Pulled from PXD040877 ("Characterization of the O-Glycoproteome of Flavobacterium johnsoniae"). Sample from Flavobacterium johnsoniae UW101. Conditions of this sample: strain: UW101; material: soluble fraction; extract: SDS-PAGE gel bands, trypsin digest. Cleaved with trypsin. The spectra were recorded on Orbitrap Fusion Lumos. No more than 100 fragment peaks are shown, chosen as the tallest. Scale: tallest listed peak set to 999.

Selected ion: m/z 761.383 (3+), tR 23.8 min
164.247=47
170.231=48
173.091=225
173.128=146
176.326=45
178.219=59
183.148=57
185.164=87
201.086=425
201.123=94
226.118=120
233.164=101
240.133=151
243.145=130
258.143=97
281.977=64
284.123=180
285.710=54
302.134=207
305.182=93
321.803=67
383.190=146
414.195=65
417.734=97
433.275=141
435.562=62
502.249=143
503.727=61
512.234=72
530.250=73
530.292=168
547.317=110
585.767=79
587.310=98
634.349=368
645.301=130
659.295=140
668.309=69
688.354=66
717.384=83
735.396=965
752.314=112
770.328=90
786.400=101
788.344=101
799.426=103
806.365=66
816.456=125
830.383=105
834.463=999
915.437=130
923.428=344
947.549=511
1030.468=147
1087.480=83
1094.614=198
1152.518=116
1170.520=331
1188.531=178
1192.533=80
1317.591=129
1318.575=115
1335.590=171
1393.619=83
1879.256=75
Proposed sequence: AETVEKQEDGTFIVTSNKGTK
Reliability: 99%
Modifications: none; Formula: C97H160N26O37; Explained intensity: 73%; Bond coverage: 14 of 20; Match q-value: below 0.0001; Protein: Ferredoxin--NADP reductase (Fjoh_1507, A5FJT9); Residues: 86-106; Measured neutral mass: 2281.127 Da; Order taken from the database: A1-E2, V4-Q7, G19-K21
Assigned peaks:
173.091: a2
173.128: internal-TV-CO
201.086: b2
201.123: internal-TV
240.133: internal-EK-H2O
243.145: internal-NK
258.143: internal-EK
284.123: b3-H2O
302.134: b3
305.182: y3
383.190: b4-H2O
417.734: y8++
433.275: y4
512.234: b5-H2O
530.292: y5-NH3
547.317: y5
585.767: b11-H2O++
634.349: y6
659.295: b12-H2O++
668.309: b12++
717.384: y7-H2O
735.396: y7
786.400: b7
816.456: y8-H2O
834.463: y8
915.437: b8
947.549: y9
1030.468: b9
1087.480: b10
1094.614: y10
1170.520: b11-H2O
1188.531: b11
1317.591: b12-H2O
1318.575: b12-NH3
1335.590: b12